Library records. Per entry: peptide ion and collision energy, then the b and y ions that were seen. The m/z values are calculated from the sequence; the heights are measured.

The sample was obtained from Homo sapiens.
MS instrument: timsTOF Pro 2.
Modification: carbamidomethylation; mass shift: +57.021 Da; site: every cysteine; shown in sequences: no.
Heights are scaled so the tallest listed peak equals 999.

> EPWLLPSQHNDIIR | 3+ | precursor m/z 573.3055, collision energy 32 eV
384.212 : 373 = y6²⁺
401.287 : 281 = y3
491.757 : 124 = y8²⁺
516.314 : 90 = y4
526.266 : 120 = b4
540.283 : 999 = y9²⁺
596.825 : 414 = y10²⁺
630.357 : 234 = y5
639.350 : 94 = b5
653.367 : 224 = y11²⁺
746.407 : 110 = y12²⁺
767.416 : 224 = y6
823.435 : 183 = b7
895.474 : 86 = y7
982.506 : 110 = y8
1079.559 : 300 = y9
1202.595 : 147 = b10

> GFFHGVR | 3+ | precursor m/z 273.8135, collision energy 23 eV
234.638 : 253 = y4²⁺
274.187 : 262 = y2
308.172 : 514 = y5²⁺
331.209 : 999 = y3
468.268 : 574 = y4
615.336 : 315 = y5

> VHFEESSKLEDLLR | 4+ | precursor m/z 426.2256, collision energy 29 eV
237.135 : 369 = b2
288.203 : 305 = y2
384.203 : 999 = b3
401.287 : 886 = y3
443.771 : 477 = y7²⁺
513.246 : 350 = b4
516.314 : 172 = y4
642.288 : 344 = b5
645.357 : 719 = y5
729.320 : 49 = b6
758.441 : 989 = y6
886.536 : 276 = y7
944.447 : 49 = b8
973.568 : 305 = y8

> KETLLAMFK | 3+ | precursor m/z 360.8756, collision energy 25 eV
294.181 : 999 = y2
359.193 : 648 = b3
425.222 : 298 = y3
472.277 : 399 = b4
496.259 : 558 = y4
585.361 : 680 = b5
609.343 : 526 = y5
656.398 : 494 = b6

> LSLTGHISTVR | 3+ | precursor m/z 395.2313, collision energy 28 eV
274.187 : 249 = y2
356.709 : 419 = y6²⁺
375.235 : 135 = y3
385.219 : 304 = y7²⁺
435.743 : 351 = y8²⁺
462.267 : 999 = y4
492.285 : 148 = y9²⁺
505.287 : 82 = b10²⁺
535.801 : 163 = y10²⁺
575.351 : 580 = y5
609.336 : 106 = b6
712.410 : 311 = y6
769.432 : 443 = y7
809.452 : 20 = b8
870.479 : 555 = y8
983.563 : 51 = y9

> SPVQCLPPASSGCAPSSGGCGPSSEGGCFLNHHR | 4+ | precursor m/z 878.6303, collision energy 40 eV
563.280 : 480 = y4
685.334 : 404 = b6
777.847 : 679 = y14²⁺
950.476 : 427 = b9
958.400 : 496 = y18²⁺
1037.508 : 168 = b10
1050.442 : 999 = y20²⁺
1085.961 : 305 = y21²⁺
1097.506 : 320 = y9
1181.562 : 381 = b12

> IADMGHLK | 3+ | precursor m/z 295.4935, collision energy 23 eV
130.602 : 79 = y2²⁺
397.256 : 491 = y3
454.277 : 666 = y4
585.318 : 561 = y5
700.345 : 999 = y6

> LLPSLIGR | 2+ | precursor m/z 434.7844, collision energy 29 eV
232.140 : 66 = y2
345.224 : 180 = y3
411.260 : 77 = b4
458.309 : 215 = y4
524.344 : 40 = b5
545.341 : 999 = y5
642.393 : 507 = y6
755.477 : 73 = y7

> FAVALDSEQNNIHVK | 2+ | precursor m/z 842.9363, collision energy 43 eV
318.181 : 446 = b3
383.240 : 562 = y3
389.218 : 999 = b4
496.324 : 883 = y4
610.367 : 749 = y5
617.329 : 553 = b6
724.410 : 526 = y6
852.469 : 714 = y7
981.511 : 714 = y8
1068.543 : 598 = y9
1183.570 : 348 = y10
1189.548 : 401 = b11
1296.654 : 553 = y11
1367.691 : 89 = y12
1466.760 : 116 = y13

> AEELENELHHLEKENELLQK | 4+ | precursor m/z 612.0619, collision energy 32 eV
330.130 : 974 = b3
501.285 : 824 = y8²⁺
744.425 : 599 = y6
759.407 : 666 = y12²⁺
937.492 : 624 = y15²⁺
1002.013 : 999 = y16²⁺
1130.605 : 491 = y9

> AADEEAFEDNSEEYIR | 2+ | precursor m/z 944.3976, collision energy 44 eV
258.108 : 252 = b3
288.203 : 239 = y2
387.151 : 283 = b4
451.266 : 504 = y3
516.194 : 878 = b5
580.309 : 234 = y4
587.231 : 959 = b6
709.352 : 536 = y5
734.299 : 432 = b7
796.384 : 688 = y6
863.342 : 508 = b8
910.427 : 653 = y7
978.369 : 243 = b9
1025.453 : 797 = y8
1092.412 : 283 = b10
1154.496 : 999 = y9
1179.444 : 342 = b11
1301.564 : 747 = y10
1308.486 : 373 = b12
1372.602 : 288 = y11
1501.644 : 396 = y12
1630.687 : 225 = y13

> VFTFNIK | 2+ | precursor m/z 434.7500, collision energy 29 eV
374.240 : 495 = y3
521.308 : 999 = y4
609.303 : 175 = b5
622.356 : 987 = y5
769.424 : 812 = y6